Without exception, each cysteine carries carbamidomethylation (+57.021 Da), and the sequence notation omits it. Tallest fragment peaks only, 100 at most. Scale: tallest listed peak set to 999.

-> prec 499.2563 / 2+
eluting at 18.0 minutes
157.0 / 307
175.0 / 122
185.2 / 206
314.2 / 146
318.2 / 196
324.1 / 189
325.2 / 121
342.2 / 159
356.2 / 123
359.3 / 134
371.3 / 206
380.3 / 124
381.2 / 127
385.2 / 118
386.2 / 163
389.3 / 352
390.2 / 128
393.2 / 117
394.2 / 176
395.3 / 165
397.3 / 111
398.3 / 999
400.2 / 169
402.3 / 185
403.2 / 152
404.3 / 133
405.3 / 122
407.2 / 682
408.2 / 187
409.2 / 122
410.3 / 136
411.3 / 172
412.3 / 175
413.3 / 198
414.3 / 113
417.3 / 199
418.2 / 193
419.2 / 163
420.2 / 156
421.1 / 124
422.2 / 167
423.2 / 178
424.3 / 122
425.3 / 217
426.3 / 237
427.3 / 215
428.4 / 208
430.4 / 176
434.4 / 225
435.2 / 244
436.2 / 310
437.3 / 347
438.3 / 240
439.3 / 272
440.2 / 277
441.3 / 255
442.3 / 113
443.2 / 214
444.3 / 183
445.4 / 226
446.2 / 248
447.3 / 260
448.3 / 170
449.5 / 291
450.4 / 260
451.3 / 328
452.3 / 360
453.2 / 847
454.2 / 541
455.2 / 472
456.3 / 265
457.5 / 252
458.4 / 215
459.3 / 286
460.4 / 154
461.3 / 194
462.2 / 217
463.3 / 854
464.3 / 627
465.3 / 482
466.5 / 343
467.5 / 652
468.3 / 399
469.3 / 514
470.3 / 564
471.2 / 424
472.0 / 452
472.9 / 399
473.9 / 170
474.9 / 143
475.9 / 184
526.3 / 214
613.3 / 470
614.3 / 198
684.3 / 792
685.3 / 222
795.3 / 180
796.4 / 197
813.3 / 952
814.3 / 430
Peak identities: {"y3": 318.2, "y4": 389.3, "y5": 526.3, "y6": 613.3, "y7": 684.3, "y8": 813.3, "y8++": 407.2, "b2": 185.2, "b3": 314.2, "b4": 385.2, "a2": 157.0, "y4 13C": 390.2, "y6 13C": 614.3, "y7 13C": 685.3, "y8 13C": 814.3}
Best match: AIEASHAGNK - 0.99
Formula: C41H68N14O15; Bond coverage: 6 of 9; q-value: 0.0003; Protein match: Ribose 5-phosphate isomerase (TCDM_14453, V5DCW6); Position in protein: 147-156; Organism: Trypanosoma cruzi; Precursor neutral mass: 996.498 Da

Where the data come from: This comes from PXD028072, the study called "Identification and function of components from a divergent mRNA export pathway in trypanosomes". The sample derives from Trypanosoma cruzi Dm28c. Sample details: strain: Dm28c; genotype: wild type. Digest: trypsin. Mass spectrometer used: LTQ Orbitrap XL ETD. Fragment tolerance: 0.5 m/z.